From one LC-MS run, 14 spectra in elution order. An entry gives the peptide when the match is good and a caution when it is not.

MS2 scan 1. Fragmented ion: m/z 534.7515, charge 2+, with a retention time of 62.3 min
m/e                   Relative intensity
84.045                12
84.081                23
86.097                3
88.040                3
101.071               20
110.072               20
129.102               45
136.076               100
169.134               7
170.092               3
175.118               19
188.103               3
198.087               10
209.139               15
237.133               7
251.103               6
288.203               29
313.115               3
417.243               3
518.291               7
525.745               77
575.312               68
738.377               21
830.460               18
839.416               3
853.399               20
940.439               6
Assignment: QSDYGTQ(+0.98)LR (confidence 0.99)
Mods: deamidation on Q7 | Calculated mass: 1067.4884 Da | Bonds covered: 8 of 8 | Protein match: Small ribosomal subunit protein uS4 (rpsD, Q88QL2) | Position in protein: 48-56
Peak labels: 175.118 y1; 288.203 y2; 417.243 y3; 518.291 y4; 575.312 y5; 738.377 y6; 853.399 y7; 940.439 y8; 198.087 b2-H2O; 313.115 b3-H2O; 101.071 a1; 188.103 a2; 525.745 p-H2O++; 84.045 Q-NH3 immonium; 86.097 L/I immonium; 88.040 D immonium; 136.076 Y immonium

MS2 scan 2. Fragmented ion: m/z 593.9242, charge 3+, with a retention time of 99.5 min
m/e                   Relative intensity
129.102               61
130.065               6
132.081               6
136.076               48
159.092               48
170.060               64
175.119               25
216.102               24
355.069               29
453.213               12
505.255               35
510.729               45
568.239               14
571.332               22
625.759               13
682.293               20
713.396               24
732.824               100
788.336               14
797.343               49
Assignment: WETLDDDREN(+0.98)GC(+57.02)IR (confidence 0.98)
Mods: deamidation on N10 and carbamidomethylation on C12 | Calculated mass: 1778.7530 Da | Bonds covered: 9 of 13 | Protein match: Dihydroxy-acid dehydratase (ilvD, Q88CQ2) | Position in protein: 395-408
Peak labels: 175.119 y1; 505.255 y4; 453.213 y7++; 510.729 y8++; 568.239 y9++; 625.759 y10++; 682.293 y11++; 732.824 y12++; 797.343 y13++; 788.336 y13-H2O++; 159.092 W immonium

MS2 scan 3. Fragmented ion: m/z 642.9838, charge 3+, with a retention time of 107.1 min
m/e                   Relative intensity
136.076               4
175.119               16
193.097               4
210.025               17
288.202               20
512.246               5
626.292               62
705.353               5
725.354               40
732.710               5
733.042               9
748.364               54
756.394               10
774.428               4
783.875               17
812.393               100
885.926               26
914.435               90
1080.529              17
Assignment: VGFGASGRN(+0.98)GGQIVNSYSR (confidence 0.90)
Mods: deamidation on N9 | Calculated mass: 1925.9344 Da | Bonds covered: 10 of 18 | Protein match: Gamma-glutamylputrescine oxidase (puuB, Q88K44) | Position in protein: 63-81
Peak labels: 175.119 y1; 512.246 y4; 626.292 y5; 725.354 y6; 1080.529 y10; 748.364 y14++; 783.875 y15++; 812.393 y16++; 885.926 y17++; 914.435 y18++; 136.076 Y immonium

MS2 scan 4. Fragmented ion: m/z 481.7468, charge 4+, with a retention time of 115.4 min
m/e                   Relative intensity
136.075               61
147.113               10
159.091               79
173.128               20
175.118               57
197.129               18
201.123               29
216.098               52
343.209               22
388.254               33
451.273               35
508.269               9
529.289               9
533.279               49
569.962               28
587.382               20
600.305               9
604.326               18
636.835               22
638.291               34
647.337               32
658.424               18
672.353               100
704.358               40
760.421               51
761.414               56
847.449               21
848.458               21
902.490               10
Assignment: TNWADKAAYDEAAKGLAK selected as M+1 (confidence 0.60); NTWADKAAYDEAAKGLAK selected as M+1 (confidence 0.40)
Peak labels (best match): 147.113 y1; 388.254 y4; 587.382 y6; 658.424 y7; 902.490 y9; 533.279 y10++; 604.326 y12++; 569.962 y16+++; 216.098 b2; 201.123 y2-NH3; 136.075 Y immonium; 159.091 W immonium

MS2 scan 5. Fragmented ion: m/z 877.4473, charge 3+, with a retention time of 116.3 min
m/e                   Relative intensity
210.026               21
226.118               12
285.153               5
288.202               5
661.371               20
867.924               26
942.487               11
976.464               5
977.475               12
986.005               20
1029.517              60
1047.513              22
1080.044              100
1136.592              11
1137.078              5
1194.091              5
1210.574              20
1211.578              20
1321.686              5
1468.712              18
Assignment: GSVNLTSSSTSTSVGIYDKDDKLVR selected as M+1 (confidence 0.85); GSVN(+0.98)LTSSSTSTSVGIYDKDDKLVR (confidence 0.05)
Mods: none | Calculated mass: 2628.3243 Da | Bonds covered: 6 of 24 | Protein match: Basal-body rod modification protein FlgD (flgD, Q88ER4) | Position in protein: 123-147
Peak labels (best match): 1321.686 y11; 942.487 y17++; 986.005 y18++; 1029.517 y19++; 1080.044 y20++; 1136.592 y21++; 977.475 y18-NH3++; 226.118 b3-H2O

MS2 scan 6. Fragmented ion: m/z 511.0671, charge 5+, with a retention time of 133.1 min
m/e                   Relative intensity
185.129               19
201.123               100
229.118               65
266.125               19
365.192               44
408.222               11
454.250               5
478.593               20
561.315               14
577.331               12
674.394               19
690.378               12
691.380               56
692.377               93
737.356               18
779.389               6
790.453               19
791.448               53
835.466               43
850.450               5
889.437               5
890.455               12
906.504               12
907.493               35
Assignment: QHVPVLVNEDM(+15.99)VGHKLGEFAGTR selected as M+2 (confidence 0.90)
Mods: oxidation on M11 | Calculated mass: 2548.2856 Da | Bonds covered: 6 of 22 | Protein match: Small ribosomal subunit protein uS19 (rpsS, Q88QN1) | Position in protein: 56-78
Peak labels: 737.356 y7; 850.450 y8; 266.125 b2; 365.192 b3; 561.315 b5; 674.394 b6

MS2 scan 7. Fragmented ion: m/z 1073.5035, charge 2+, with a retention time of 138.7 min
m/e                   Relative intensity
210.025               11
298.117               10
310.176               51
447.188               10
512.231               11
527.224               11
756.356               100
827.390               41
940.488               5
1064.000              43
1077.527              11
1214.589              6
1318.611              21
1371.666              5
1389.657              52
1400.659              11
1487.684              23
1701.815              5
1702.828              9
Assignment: EWQTLSGEHHLAPFSDYK selected as M+1 (confidence 0.99)
Mods: none | Calculated mass: 2143.9963 Da | Bonds covered: 10 of 17 | Protein match: Polyamine:pyruvate transaminase (spuC-II, Q88CJ8) | Position in protein: 10-27
Peak labels: 310.176 y2; 512.231 y4; 756.356 y6; 827.390 y7; 940.488 y8; 1077.527 y9; 1214.589 y10; 1400.659 y12; 1487.684 y13; 1701.815 y15; 1318.611 b11; 1389.657 b12; 298.117 b2-H2O; 527.224 b4-H2O; 1371.666 b12-H2O; 1702.828 b15-H2O; 1064.000 p-H2O++; 447.188 int. PFSD

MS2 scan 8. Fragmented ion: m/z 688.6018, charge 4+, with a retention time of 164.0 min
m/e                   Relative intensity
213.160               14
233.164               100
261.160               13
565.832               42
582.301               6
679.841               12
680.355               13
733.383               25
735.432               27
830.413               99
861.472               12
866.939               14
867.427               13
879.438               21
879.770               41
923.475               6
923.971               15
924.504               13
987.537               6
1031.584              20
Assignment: LFGDEDVKINC(+57.02)AAADVGIKDGLATTR selected as M+2 (confidence 0.60); LFGDEDVKINC(+57.02)AAADVGLKDGLATTR selected as M+2 (confidence 0.25)
Peak labels (best match): 733.383 y7; 861.472 y8; 1031.584 y10; 565.832 y11++; 866.939 y17++; 923.475 y18++; 987.537 y19++; 830.413 y24+++; 879.438 y25+++; 261.160 b2; 233.164 a2; 879.770 y25+++ 13C; 923.971 y18++ 13C

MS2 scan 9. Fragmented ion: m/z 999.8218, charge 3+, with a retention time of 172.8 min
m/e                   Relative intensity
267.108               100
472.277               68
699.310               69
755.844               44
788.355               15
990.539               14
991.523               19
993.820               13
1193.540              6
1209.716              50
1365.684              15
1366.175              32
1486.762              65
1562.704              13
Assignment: HEFGTSAGATSVHDLPNGVQFGLAMPEVK selected as M+1 (confidence 0.60)
Peak labels: 472.277 y4; 991.523 y9; 1486.762 y14; 1365.684 y27++; 267.108 b2; 699.310 b14++; 755.844 b15++; 993.820 p-NH3+++; 1366.175 y27++ 13C

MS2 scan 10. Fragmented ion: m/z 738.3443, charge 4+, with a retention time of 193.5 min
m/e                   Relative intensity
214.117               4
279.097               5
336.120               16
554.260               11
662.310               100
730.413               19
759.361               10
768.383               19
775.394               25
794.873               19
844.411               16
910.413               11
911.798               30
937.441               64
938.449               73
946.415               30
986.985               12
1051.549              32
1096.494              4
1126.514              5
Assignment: GYDFTLDYVGEVAGNLHGGYNDDKTAR selected as M+3 (confidence 0.90)
Mods: none | Calculated mass: 2946.3420 Da | Bonds covered: 7 of 26 | Protein match: Carbohydrate-selective porin (oprB-I, Q88P34) | Position in protein: 52-78
Peak labels: 1096.494 y10; 759.361 y14++; 794.873 y15++; 844.411 y16++; 937.441 y18++; 986.985 y19++; 336.120 b3; 946.415 b18-NH3++

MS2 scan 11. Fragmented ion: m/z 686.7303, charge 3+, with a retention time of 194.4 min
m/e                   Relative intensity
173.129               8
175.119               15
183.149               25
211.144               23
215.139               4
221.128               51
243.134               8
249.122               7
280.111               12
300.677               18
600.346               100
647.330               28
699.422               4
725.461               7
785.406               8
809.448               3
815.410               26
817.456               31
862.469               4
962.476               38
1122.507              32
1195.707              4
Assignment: LKVEAAIIELDYVPSAVAR selected as M+1 (confidence 0.65); LKVEAAILELDYVPSAVAR selected as M+1 (confidence 0.25)
Peak labels (best match): 175.119 y1; 600.346 y6; 300.677 y6++; 699.422 y7; 862.469 y8; 725.461 b7; 1195.707 b11

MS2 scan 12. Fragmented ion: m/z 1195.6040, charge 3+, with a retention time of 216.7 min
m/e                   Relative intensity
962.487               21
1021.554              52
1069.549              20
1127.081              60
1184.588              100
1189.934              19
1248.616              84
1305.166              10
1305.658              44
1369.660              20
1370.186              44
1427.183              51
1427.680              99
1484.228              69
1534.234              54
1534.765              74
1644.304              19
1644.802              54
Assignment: LAIGYTLDELQN(+0.98)DITGGRTPASFEPSIDYVVTK (confidence 0.85)
Mods: deamidation on N12 | Calculated mass: 3583.7934 Da | Bonds covered: 11 of 32 | Protein match: Carbamoyl phosphate synthase large chain (carB, Q88DU6) | Position in protein: 326-358
Peak labels: 1021.554 y9; 962.487 y18++; 1069.549 y20++; 1127.081 y21++; 1184.588 y22++; 1248.616 y23++; 1305.166 y24++; 1369.660 y25++; 1427.183 y26++; 1534.234 y28++; 1644.304 y30++; 1534.765 y14-H2O; 1644.802 b15-NH3; 1189.934 p-NH3+++; 1427.680 y26++ 13C

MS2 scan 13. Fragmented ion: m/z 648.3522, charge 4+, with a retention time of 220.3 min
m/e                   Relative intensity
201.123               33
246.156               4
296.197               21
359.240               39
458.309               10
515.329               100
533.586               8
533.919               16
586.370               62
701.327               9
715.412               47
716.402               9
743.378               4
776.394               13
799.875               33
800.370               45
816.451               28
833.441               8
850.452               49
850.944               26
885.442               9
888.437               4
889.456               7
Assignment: ISLM(+15.99)TGASLGNDLDKQLTEAGVLAR selected as M+1 (confidence 0.85); ISLM(+15.99)TGASLGN(+0.98)DLDKQLTEAGVLAR (confidence 0.05)
Mods: oxidation on M4 | Calculated mass: 2588.3480 Da | Bonds covered: 9 of 24 | Protein match: Propionyl-CoA:succinate CoA transferase (scpC, Q88RH5) | Position in protein: 60-84
Peak labels (best match): 246.156 y2; 359.240 y3; 458.309 y4; 515.329 y5; 586.370 y6; 715.412 y7; 816.451 y8; 850.452 y16++; 201.123 b2; 296.197 b3-H2O

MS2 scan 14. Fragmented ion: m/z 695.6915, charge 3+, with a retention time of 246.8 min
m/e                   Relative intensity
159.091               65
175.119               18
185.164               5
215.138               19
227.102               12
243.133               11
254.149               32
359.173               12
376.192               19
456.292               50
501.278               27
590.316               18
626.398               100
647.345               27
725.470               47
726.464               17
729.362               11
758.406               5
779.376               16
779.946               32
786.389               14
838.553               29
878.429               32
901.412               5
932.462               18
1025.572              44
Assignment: LEDAPC(+57.02)TC(+57.02)LWLVGLPALR selected as M+1 (confidence 0.90)
Mods: carbamidomethylation on C6 and carbamidomethylation on C8 | Calculated mass: 2083.0595 Da | Bonds covered: 6 of 17 | Protein match: Energy transducer TonB (PP_0696, Q88Q02) | Position in protein: 218-235
Peak labels: 175.119 y1; 456.292 y4; 626.398 y6; 725.470 y7; 838.553 y8; 243.133 b2; 215.138 a2; 159.091 W immonium

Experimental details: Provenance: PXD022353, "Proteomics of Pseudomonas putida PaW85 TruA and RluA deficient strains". Sample organism: Pseudomonas putida KT2440. The study asks how loss of the tRNA pseudouridine synthases TruA or RluA changes the proteome of Pseudomonas putida, in relation to an elevated mutation frequency. Wild-type, truA deletion and rluA deletion strains were grown in three independent cultures each to mid-log phase and compared by label-free whole-cell proteomics. Cleaved with trypsin. The mass spectrometer used for acquisition was LTQ Orbitrap XL.